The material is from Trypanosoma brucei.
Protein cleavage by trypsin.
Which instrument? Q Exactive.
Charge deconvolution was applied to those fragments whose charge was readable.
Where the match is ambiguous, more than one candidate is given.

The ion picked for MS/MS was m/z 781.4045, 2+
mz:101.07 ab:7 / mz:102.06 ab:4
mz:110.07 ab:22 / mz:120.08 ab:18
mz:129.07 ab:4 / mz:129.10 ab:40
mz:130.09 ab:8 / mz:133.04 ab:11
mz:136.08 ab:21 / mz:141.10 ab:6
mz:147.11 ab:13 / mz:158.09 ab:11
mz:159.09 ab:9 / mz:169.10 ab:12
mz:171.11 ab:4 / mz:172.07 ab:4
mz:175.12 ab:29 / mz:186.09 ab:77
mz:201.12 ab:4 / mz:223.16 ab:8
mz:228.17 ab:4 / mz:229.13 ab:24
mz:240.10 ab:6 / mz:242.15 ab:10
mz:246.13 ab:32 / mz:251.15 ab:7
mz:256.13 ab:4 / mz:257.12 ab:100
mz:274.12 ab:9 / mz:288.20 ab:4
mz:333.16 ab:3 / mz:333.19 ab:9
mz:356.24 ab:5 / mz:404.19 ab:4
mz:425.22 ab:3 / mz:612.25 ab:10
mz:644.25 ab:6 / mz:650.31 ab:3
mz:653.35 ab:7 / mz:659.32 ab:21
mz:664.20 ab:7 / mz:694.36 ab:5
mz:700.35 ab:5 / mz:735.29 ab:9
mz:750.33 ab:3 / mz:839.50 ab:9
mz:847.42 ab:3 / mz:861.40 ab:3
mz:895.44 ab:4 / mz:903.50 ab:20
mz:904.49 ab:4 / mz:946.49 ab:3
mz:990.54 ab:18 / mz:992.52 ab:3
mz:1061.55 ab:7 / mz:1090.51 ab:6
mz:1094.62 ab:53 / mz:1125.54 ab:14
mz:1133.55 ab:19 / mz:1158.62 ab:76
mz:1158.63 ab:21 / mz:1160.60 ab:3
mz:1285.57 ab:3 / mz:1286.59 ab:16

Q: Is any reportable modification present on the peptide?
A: Yes. On the peptide: oxidation on M10.

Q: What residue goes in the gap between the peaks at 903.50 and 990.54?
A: With a residue mass of 87.03, serine (S) matches the gap of 87.04.

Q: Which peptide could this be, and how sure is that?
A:
1. NAAFPASPIM[Oxidation]TQAVK, 99%

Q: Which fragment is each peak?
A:
Imm-Q	101.07
Imm-F	120.08
y1-H2O+	129.10
y1-NH3+	130.09
internal PA-CO	141.10
y1+	147.11
a2+	158.09
internal PA	169.10
internal AV	171.11
b2+	186.09
y2-H2O+	228.17
a3+	229.13
b3-NH3+	240.10
internal PAS	256.13
b3+	257.12
b4+	404.19
y12++	653.35
b7+	659.32
y8-CH4SO+	839.50
y8+	903.50
y9+	990.54
y11-CH4SO+	1094.62
y11+	1158.62

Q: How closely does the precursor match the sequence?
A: The m/z calculates to 781.4058, so the error is -1.6 ppm.

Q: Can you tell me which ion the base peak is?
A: The peak at m/z 257.12 is assigned to b3+, which represents the first 3 residues (NAA), charge 1+.